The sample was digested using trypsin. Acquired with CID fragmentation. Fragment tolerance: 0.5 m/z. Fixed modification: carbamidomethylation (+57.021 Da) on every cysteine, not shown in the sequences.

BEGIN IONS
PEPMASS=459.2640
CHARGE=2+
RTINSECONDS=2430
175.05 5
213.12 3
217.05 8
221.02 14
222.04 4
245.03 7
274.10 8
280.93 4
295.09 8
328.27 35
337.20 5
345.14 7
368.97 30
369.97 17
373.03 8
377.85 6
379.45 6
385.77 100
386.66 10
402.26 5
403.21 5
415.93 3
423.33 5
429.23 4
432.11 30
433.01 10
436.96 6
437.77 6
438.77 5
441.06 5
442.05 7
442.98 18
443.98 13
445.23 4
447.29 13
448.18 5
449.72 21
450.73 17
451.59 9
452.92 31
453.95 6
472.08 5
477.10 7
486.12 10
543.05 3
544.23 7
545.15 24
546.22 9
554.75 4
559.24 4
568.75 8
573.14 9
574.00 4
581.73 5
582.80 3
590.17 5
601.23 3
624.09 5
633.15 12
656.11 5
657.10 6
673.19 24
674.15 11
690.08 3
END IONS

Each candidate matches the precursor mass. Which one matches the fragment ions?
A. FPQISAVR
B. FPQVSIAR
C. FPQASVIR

A

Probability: 90%
Alternative assignments: PFQLVTGR (prob. 5%)
Fragment matches (top candidate): y1 at 175.05 | a2 at 217.05 | b2 at 245.03 | y2 at 274.10 | y6-H2O++ at 328.27 | b3 at 373.03 | y7++ at 385.77 | y4 at 432.11 | y4 isotope at 433.01 | b4 at 486.12 | y5 at 545.15 | y5 isotope at 546.22 | b5 at 573.14 | b5 isotope at 574.00 | y6 at 673.19 | y6 isotope at 674.15